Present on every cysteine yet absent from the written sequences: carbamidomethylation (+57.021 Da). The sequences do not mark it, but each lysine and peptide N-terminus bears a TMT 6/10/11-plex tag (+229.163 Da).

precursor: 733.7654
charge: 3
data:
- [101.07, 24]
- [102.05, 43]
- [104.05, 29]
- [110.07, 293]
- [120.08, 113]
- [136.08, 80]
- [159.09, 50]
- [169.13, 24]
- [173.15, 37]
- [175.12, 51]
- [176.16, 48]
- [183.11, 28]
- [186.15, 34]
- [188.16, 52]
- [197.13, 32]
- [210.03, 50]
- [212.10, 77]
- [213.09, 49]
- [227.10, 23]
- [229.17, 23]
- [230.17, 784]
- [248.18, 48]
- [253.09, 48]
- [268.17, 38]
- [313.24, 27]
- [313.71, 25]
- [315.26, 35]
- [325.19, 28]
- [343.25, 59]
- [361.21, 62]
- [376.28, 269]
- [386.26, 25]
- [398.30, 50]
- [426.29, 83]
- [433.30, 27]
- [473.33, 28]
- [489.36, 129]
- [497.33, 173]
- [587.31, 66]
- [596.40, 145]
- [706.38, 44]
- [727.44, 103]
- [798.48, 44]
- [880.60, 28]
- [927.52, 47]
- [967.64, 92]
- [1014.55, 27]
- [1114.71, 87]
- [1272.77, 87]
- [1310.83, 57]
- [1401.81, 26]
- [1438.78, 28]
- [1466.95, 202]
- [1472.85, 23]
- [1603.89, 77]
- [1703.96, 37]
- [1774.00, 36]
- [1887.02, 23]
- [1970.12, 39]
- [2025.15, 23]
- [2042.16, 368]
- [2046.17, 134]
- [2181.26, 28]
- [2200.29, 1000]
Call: PVAVMAESAFSFKK, very high, 99%
Calculated mass: 2198.2742 Da | Explained intensity: 40% | Taxon: Homo sapiens
Peak labels: 102.05 is immonium E; 104.05 is immonium M; 120.08 is immonium F; 230.17 is whole tag; 376.28 is y1; 398.30 is a2; 426.29 is b2; 497.33 is b3; 596.40 is b4; 727.44 is b5; 798.48 is b6; 880.60 is y3; 927.52 is b7; 967.64 is y4; 1014.55 is b8; 1114.71 is y5; 1272.77 is y7; 1401.81 is y8; 1472.85 is y9; 1603.89 is y10; 1774.00 is y12

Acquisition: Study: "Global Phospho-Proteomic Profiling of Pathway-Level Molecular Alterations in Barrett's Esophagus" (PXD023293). Sample source (organism): Homo sapiens. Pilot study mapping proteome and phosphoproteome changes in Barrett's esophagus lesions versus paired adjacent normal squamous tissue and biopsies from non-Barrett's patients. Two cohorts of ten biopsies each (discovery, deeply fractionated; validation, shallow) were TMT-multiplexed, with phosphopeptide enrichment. Experimental condition: material: esophageal biopsy; multiplexed: Barrett's esophagus, paired adjacent normal and non-Barrett's control biopsies. The sample was digested using trypsin. For these measurements the instrument was Q Exactive HF-X. Where isotope peaks gave a fragment's charge, it was converted to its singly charged m/z.